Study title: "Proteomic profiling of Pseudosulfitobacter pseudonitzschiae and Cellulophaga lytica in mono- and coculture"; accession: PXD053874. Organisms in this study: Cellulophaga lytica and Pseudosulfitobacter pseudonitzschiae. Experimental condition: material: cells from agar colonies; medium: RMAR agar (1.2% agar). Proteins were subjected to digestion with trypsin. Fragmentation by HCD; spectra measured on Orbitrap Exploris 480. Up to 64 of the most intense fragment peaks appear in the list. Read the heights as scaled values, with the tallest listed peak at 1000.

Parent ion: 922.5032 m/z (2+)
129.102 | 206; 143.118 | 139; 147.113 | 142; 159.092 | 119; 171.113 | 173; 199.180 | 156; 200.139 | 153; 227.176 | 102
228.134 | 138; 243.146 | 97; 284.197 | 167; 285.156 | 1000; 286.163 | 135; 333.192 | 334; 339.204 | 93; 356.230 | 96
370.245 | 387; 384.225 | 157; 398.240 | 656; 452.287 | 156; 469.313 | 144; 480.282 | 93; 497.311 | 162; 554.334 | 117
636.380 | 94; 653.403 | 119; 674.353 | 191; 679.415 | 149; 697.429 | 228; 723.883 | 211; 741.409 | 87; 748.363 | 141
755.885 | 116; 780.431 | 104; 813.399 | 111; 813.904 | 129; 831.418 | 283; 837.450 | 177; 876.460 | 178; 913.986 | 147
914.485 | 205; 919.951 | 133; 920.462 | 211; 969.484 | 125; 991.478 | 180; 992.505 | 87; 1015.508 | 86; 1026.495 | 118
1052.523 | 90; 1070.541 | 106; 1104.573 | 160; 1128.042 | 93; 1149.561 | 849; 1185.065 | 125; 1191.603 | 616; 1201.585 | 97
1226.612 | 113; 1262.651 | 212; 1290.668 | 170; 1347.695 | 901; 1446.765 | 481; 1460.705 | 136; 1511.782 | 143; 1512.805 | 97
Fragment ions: 147.113 -> y1, 333.192 -> y2, 748.363 -> y6, 876.460 -> y7, 991.478 -> y8, 1104.573 -> y9, 1191.603 -> y10, 1290.668 -> y11, 1347.695 -> y12, 674.353 -> y12++, 1446.765 -> y13, 723.883 -> y13++, 780.431 -> y14++, 837.450 -> y15++, 171.113 -> b2, 285.156 -> b3, 398.240 -> b4, 497.311 -> b5, 554.334 -> b6, 653.403 -> b7, 129.102 -> y1-H2O, 480.282 -> b5-NH3, 636.380 -> b7-NH3, 143.118 -> a2, 370.245 -> a4, 469.313 -> a5, 913.986 -> precursor-NH3++, 200.139 -> internal LN-CO, 228.134 -> internal LN, 243.146 -> internal KN, 384.225 -> internal NIVG, 159.092 -> imm. W, 914.485 -> precursor-NH3++ isotope
Matches:
1. GLNIVGVSLDKNATEWK (confident)
Molecular formula: C82H134N22O26 | Monoisotopic mass: 1842.9840 Da | Precursor mass error: +4.3 ppm | Bonds covered: 12 of 16 | From protein: Alkyl hydroperoxide reductase/ Thiol specific antioxidant/ Mal allergen (Celly_2819, F0RBI6) | Position in protein: 291-307 | Protein's organism: Cellulophaga lytica | Order not shown by the fragments: G1-L2, N12-E15